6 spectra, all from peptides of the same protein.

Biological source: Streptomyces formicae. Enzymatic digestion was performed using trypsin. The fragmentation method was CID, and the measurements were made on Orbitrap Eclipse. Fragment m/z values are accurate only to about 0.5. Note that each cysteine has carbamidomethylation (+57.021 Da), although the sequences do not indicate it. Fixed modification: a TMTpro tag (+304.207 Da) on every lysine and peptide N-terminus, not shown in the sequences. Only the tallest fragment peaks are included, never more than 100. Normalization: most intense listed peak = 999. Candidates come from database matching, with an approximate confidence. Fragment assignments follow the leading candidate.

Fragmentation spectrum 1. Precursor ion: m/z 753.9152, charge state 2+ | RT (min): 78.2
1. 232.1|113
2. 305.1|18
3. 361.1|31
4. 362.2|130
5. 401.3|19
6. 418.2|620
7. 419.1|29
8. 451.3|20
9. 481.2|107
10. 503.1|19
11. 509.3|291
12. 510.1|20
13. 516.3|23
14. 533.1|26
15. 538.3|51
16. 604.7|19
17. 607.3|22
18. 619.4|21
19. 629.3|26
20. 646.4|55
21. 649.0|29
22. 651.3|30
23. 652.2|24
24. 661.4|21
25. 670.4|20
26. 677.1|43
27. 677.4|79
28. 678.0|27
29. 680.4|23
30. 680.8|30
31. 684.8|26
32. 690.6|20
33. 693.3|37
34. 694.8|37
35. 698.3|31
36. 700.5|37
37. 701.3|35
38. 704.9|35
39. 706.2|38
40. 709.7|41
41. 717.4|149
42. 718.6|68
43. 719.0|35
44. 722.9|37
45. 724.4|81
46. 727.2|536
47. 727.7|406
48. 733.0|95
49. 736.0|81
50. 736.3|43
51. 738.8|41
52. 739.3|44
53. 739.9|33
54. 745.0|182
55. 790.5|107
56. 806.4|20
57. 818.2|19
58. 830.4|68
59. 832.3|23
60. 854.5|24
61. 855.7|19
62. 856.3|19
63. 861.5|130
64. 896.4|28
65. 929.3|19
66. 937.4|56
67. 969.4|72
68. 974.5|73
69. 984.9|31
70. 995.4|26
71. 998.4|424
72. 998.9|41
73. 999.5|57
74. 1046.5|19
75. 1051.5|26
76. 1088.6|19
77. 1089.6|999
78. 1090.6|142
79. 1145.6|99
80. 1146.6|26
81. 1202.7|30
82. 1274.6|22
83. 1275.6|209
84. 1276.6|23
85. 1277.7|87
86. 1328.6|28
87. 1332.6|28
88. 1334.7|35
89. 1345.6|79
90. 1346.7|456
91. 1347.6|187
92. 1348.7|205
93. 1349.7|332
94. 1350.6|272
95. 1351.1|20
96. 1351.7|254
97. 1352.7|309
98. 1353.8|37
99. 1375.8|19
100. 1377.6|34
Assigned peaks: y2 232.1; y3 361.1; b1 362.2; y4 418.2; y4 isotope 419.1; a2 481.2; b2 509.3; y5 533.1; y6-17 629.3; y6 646.4; b4 677.4; y7 717.4; precursor-18^2+ 745.0; b5 790.5; y8 830.4; b6 861.5; b7 974.5; y10 998.4; b8 1089.6; b8 isotope 1090.6; y11 1145.6; b9 1146.6; b10 1275.6; b10 isotope 1276.6; b11 1332.6
Ranked matches:
1. GFPALALDGEGR | 99%

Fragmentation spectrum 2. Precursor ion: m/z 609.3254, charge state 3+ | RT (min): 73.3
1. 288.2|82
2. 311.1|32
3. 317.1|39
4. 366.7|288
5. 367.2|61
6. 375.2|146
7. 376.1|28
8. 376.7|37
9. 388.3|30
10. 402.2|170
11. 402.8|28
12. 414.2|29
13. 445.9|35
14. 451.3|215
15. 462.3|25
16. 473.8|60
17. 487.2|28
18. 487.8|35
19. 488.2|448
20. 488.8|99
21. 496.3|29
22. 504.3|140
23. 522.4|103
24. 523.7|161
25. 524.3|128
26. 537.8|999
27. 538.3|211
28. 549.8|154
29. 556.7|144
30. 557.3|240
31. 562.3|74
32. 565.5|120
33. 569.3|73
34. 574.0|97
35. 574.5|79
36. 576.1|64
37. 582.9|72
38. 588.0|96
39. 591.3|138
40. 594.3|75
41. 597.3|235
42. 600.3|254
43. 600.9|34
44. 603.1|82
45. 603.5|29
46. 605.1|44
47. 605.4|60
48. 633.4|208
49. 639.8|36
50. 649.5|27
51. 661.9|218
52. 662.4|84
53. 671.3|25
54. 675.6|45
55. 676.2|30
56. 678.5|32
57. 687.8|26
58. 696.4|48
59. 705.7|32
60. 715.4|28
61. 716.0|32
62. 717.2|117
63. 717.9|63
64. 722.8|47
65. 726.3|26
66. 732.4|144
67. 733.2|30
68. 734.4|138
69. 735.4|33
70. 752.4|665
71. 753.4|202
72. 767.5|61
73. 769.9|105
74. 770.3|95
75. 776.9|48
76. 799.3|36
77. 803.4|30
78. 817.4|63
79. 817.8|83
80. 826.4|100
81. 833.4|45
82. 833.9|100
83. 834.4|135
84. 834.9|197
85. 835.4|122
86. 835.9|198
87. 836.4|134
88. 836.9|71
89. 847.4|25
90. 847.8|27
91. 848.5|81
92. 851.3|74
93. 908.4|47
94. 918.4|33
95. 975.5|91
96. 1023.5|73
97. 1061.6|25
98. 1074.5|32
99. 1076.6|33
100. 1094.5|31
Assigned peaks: y2 288.2; y3 375.2; y3 isotope 376.1; y4-17 487.2; b7^2+ 488.2; y4 504.3; b8^2+ 537.8; b2 562.3; y11^2+ 597.3; b3 633.4; b10^2+ 661.9; b4-17 715.4; b4 732.4; b4 isotope 733.2; y6-18 734.4; y6 752.4; y6 isotope 753.4; b12^2+ 769.9; b5 803.4; b13^2+ 826.4; y7-17 834.4; y8 908.4; b6 918.4; b7 975.5; y9 1023.5; b8 1074.5; y10 1094.5
Ranked matches:
1. EQAVADGVFTESLR | 99%

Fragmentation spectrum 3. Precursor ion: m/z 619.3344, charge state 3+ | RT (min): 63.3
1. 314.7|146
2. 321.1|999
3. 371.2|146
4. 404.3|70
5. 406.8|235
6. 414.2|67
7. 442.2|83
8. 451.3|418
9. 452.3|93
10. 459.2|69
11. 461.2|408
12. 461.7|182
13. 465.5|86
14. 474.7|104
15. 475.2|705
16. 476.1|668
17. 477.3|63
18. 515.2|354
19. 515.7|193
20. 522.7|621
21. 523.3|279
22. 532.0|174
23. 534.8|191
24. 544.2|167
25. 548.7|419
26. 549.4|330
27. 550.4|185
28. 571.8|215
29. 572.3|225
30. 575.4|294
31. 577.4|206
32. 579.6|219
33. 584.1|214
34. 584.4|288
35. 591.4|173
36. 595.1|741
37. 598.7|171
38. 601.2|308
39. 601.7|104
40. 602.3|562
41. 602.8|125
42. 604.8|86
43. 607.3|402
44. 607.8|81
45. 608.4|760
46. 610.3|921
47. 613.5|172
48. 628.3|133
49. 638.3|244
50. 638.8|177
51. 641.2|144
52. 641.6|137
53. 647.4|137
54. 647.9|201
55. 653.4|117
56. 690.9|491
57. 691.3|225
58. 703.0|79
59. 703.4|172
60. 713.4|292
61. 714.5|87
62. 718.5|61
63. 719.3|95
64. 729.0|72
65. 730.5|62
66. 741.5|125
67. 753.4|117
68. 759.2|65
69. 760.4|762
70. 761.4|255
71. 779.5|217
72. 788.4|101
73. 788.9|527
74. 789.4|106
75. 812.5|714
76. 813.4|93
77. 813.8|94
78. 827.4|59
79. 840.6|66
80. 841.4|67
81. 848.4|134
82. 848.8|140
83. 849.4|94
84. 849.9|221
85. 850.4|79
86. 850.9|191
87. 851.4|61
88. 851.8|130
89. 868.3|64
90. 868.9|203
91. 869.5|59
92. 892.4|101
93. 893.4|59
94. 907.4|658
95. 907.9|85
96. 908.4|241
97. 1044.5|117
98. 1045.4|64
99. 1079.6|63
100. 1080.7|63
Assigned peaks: b3^2+ 314.7; b4^2+ 371.2; b5^2+ 406.8; a1 414.2; b1 442.2; y4-17 459.2; b10^3+ 461.2; b6^2+ 475.2; y9^2+ 522.7; b7^2+ 548.7; y5 575.4; b8^2+ 577.4; b3-18 610.3; precursor-18^3+ 613.5; b3 628.3; b9^2+ 641.6; b10^2+ 690.9; y6 703.4; b11-18^2+ 730.5; b4 741.5; y7 760.4; y7 isotope 761.4; b5 812.5; b5 isotope 813.4; b13^2+ 841.4; y8 907.4; y9 1044.5; y9 isotope 1045.4
Ranked matches:
1. HGELAHFGQVPFGR | 99%

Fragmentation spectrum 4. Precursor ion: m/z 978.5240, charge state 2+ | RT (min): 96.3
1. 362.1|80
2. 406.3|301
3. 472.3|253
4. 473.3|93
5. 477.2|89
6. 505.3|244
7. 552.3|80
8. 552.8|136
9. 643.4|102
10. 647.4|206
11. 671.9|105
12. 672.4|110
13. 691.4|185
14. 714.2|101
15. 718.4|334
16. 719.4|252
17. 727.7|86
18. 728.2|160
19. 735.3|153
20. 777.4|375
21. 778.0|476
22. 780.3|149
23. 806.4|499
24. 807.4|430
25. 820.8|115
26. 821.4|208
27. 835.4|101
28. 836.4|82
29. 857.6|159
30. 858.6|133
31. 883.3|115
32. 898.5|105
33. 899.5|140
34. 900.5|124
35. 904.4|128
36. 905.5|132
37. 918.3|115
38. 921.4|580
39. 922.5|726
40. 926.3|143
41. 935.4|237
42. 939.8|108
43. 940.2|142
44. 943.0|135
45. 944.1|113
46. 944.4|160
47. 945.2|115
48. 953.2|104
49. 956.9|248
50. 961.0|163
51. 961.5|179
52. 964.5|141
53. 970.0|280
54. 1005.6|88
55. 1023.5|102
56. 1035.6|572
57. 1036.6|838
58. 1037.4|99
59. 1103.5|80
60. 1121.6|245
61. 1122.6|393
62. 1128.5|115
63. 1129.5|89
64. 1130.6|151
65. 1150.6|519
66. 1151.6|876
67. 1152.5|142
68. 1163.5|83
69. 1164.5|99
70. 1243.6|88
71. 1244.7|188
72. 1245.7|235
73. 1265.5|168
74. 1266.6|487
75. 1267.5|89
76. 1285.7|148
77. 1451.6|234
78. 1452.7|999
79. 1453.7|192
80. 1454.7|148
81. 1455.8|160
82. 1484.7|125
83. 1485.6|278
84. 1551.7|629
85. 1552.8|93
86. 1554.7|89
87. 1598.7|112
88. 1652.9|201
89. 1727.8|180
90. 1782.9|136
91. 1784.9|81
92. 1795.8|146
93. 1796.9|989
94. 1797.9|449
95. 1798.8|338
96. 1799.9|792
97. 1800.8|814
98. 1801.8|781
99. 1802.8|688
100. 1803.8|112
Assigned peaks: b1 406.3; y4 472.3; y4 isotope 473.3; a2 477.2; b2 505.3; y6 672.4; b3 691.4; b4 806.4; y7 835.4; b5 921.4; y9 1035.6; b7-18 1103.5; b7 1121.6; y10 1150.6; y11 1265.5; b8-18 1266.6; b8-18 isotope 1267.5; y12 1451.6; b10 1484.7
Ranked matches:
1. TVWDDTVYAELLAR | 99%

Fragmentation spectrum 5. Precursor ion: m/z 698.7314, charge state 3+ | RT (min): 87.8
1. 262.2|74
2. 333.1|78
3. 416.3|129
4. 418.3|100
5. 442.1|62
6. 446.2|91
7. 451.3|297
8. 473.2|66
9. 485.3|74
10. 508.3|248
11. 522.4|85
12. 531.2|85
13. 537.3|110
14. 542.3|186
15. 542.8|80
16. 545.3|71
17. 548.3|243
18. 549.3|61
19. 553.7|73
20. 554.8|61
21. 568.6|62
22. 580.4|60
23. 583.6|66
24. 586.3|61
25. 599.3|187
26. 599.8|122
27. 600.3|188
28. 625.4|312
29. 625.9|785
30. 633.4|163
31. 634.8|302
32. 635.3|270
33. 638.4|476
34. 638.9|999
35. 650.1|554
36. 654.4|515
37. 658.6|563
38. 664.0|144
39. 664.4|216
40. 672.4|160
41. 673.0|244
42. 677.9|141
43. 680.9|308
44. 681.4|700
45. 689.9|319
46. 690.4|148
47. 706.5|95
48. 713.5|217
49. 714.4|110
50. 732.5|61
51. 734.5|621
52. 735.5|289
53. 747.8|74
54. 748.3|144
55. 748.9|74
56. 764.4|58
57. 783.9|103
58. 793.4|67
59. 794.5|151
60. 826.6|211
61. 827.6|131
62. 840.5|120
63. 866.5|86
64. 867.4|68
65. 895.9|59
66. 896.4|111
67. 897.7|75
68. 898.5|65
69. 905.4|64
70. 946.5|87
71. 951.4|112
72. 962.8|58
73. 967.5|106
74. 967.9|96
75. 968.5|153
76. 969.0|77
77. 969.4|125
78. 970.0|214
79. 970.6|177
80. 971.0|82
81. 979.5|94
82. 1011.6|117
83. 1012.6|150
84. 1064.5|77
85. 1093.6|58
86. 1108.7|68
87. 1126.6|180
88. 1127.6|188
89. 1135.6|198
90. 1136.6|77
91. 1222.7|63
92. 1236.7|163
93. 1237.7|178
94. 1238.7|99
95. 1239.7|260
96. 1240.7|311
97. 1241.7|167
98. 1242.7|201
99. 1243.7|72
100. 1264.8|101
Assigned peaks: y4 416.3; b7^2+ 542.3; b3 548.3; b3 isotope 549.3; b8^2+ 599.3; y6 600.3; b9-18^2+ 625.9; b9^2+ 634.8; y13^2+ 680.9; y7 713.5; y7 isotope 714.4; b4 734.5; b4 isotope 735.5; b11^2+ 748.3; y8 826.6; y8 isotope 827.6; y9 897.7; b6 968.5; y10 1011.6; y11-18 1108.7; y11 1126.6
Ranked matches:
1. GSVWPHDNALIALGLAR | 99%

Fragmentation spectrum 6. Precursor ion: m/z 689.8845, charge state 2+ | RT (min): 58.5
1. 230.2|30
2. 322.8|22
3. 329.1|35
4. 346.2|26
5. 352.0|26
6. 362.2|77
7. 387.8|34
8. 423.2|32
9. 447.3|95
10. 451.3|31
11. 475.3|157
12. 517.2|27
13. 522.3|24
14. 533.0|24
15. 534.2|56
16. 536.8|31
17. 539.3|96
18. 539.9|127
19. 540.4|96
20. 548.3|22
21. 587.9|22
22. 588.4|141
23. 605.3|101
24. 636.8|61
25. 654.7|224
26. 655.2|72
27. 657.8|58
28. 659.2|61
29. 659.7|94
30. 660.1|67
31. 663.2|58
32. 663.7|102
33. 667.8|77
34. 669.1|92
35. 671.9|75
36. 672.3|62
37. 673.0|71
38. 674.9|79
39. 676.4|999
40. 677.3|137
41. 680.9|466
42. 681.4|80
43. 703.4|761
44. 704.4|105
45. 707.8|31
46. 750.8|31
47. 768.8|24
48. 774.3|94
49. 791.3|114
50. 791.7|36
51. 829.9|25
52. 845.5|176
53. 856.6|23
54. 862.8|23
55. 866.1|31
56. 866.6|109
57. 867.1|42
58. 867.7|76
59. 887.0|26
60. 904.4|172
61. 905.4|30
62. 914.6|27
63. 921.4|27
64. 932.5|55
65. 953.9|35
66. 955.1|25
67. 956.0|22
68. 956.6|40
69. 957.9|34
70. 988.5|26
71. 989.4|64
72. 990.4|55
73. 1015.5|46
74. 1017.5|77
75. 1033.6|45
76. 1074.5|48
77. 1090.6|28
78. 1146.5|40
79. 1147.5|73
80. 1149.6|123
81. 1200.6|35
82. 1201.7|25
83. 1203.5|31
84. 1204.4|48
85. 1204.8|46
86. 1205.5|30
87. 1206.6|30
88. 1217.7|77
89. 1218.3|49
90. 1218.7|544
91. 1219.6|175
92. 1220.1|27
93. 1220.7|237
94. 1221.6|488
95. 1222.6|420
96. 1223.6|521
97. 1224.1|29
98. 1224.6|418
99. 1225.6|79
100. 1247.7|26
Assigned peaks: y4 346.2; b1 362.2; a2 or y5 447.3; b2 475.3; y6-17 517.2; y6 534.2; b3 588.4; y7 605.3; y8 676.4; y8 isotope 677.3; precursor-18^2+ 680.9; b4 703.4; b4 isotope 704.4; y9-17 or b5 774.3; y9 791.3; b6 845.5; y10 904.4; y10 isotope 905.4; b7-18 914.6; b7 932.5; b8-18 1015.5; y11 1017.5; b8 1033.6; b9 1090.6; b10 1147.5; b11 1204.8
Ranked matches:
1. GLLDAASTGGGR | 99%

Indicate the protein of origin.
Glycogen debranching enzyme (KY5_2555c, A0A291Q7W4).

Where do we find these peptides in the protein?
EQAVADGVFTESLR (96-109), HGELAHFGQVPFGR (347-360), TVWDDTVYAELLAR (469-482), GFPALALDGEGR (501-512), GSVWPHDNALIALGLAR (571-587), GLLDAASTGGGR (600-611).

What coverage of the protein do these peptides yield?
The covered part amounts to 83 of 654 residues (13%).